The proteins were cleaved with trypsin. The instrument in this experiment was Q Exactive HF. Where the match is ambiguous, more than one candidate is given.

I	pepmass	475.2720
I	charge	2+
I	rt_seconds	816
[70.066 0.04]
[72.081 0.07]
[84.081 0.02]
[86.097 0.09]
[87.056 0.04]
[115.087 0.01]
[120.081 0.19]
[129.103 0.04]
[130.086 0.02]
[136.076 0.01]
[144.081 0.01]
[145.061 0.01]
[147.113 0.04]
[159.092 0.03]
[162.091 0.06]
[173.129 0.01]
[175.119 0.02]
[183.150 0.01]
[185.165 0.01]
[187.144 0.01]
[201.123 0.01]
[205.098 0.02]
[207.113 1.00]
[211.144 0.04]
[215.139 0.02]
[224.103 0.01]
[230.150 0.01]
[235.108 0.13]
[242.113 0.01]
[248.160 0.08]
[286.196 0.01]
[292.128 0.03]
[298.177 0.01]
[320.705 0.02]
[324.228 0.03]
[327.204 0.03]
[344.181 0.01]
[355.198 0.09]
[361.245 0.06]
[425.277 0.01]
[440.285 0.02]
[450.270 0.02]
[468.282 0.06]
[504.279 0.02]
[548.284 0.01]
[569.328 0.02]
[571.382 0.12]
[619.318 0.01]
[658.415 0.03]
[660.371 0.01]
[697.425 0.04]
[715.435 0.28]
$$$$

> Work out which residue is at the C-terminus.
Lysine, written K.

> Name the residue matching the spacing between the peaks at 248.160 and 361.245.
The distance between the peaks is 113.085, which fits the residue mass of leucine or isoleucine (L/I), 113.084.

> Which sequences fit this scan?
#1 SFGSPLITK	very strong, 99%

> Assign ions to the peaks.
70.066 = immonium P, 84.081 = immonium K-17, 86.097 = immonium L/I, 120.081 = immonium F, 129.103 = y1-18, 130.086 = y1-17, 145.061 = GS internal, 147.113 = y1, 183.150 = PL-28 internal, 187.144 = IT-28 internal, 205.098 = FG internal, 207.113 = a2, 211.144 = PL internal, 215.139 = IT internal, 224.103 = GSP-18 internal, 230.150 = y2-18, 235.108 = b2, 242.113 = GSP internal, 248.160 = y2, 286.196 = y5^2+, 292.128 = b3, 298.177 = SPL internal, 320.705 = y6-18^2+, 324.228 = PLI internal, 355.198 = GSPL internal, 361.245 = y3, 425.277 = PLIT internal, 571.382 = y5, 658.415 = y6, 697.425 = y7-18, 715.435 = y7

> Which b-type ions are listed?
b2 and b3.

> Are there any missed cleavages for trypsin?
None present.

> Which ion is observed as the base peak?
m/z 207.113 is identified as a2, representing the first 2 residues (SF), charge 1+, minus CO.